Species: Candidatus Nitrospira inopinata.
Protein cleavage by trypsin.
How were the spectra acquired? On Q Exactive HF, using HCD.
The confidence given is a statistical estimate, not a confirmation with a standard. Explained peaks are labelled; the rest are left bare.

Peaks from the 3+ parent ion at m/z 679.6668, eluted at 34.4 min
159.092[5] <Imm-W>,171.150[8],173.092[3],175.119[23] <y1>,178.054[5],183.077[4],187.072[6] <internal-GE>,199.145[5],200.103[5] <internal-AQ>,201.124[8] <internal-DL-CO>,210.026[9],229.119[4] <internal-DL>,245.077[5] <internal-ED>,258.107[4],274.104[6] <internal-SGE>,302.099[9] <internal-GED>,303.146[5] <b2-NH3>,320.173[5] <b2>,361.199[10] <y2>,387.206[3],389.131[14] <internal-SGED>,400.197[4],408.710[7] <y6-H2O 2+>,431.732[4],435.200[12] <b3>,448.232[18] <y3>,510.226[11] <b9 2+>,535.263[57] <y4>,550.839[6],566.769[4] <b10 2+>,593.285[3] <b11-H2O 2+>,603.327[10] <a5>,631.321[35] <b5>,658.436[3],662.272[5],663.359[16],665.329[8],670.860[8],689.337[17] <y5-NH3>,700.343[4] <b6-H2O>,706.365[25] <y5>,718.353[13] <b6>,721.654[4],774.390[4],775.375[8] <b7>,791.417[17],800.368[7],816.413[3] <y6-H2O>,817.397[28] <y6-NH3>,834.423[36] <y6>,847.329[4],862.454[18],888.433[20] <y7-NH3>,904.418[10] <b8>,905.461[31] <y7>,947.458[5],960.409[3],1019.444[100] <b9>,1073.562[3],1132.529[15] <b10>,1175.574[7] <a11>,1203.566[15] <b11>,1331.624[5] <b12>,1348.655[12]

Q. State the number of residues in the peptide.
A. It has 17 residues.

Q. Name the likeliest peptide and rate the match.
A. YRDPVSGEDLAQK(carb)SSWR (prob. 0.90)

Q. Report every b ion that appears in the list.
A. b2, b3, b5, b6, b7, b8, b9, b10, b11 and b12.

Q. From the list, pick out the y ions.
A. y1, y2, y3, y4, y5, y6 and y7.

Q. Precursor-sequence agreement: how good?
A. From the calculated m/z, 679.6643, an error of +3.6 ppm follows.